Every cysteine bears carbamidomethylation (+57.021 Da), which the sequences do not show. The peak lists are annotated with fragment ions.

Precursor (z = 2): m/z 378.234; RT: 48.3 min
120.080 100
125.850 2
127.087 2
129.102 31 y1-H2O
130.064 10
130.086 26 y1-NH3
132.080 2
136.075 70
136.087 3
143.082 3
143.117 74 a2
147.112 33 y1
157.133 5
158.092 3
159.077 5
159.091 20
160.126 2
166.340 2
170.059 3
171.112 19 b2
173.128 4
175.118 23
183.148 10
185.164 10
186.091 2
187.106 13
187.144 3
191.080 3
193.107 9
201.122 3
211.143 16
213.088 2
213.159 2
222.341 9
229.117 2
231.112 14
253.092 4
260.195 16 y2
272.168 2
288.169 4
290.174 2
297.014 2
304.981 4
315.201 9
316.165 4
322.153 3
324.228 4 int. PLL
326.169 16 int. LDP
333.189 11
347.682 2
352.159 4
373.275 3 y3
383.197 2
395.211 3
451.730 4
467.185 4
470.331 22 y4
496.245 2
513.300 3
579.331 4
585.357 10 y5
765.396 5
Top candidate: GLDPLLK [very strong]
Modified residues: none | Molecular formula: C35H62N8O10 | Theoretical neutral mass: 754.4589 Da | Matched intensity: 37% | Bond coverage: 5 of 6 | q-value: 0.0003 | From protein: DNA excision repair protein ERCC-5 (Ercc5, P35689) | Location: 884-890

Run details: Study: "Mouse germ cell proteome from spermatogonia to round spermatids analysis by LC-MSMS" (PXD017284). The sample was sourced from Mus musculus. Sample conditions: material: male germ cells; fraction: fraction 2. Digestion was done with trypsin. For these measurements the instrument was Q Exactive HF and fragmentation was done by HCD.